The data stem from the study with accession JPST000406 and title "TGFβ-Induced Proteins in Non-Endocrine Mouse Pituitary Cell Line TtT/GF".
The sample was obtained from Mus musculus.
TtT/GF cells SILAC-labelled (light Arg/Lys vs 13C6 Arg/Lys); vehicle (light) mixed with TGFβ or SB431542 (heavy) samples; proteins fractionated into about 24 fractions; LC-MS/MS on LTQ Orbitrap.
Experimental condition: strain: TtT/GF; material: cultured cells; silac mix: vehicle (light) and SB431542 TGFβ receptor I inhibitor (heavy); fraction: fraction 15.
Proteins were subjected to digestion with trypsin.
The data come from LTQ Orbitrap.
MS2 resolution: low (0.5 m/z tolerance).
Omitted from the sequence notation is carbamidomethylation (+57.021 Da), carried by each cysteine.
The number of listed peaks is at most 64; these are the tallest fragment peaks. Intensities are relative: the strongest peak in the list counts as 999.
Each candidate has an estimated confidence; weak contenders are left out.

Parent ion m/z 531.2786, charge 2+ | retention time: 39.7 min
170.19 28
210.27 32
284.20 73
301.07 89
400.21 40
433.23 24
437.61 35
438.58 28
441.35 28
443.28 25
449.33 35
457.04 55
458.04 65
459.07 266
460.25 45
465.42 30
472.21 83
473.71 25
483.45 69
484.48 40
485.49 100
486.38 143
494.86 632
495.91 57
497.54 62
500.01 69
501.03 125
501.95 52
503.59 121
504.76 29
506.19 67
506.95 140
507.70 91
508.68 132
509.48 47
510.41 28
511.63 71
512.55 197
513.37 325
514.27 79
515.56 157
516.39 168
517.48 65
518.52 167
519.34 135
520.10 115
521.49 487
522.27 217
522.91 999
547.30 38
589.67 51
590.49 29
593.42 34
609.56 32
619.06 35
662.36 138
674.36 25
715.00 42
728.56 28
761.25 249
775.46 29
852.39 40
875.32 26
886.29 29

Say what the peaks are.
  210.27 y2 +GK(+6.02)
  547.30 y5 +SIH
  662.36 y6 +D
  761.25 y7 +V
  875.32 y8 +N
  301.07 b2 +WN
  400.21 b3 +V
  852.39 b7
  443.28 y4-NH3
  284.20 b2-NH3

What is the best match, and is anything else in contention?
WNVDSIHGK(+6.02)
P(correct): 0.99

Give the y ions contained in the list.
y2, y5, y6, y7 and y8.

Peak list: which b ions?
b2, b3 and b7.

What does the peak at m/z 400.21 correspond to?
At m/z 400.21 the ion is b3, which denotes the first 3 residues (WNV), charge 1+.

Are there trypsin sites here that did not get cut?
No missed cleavages.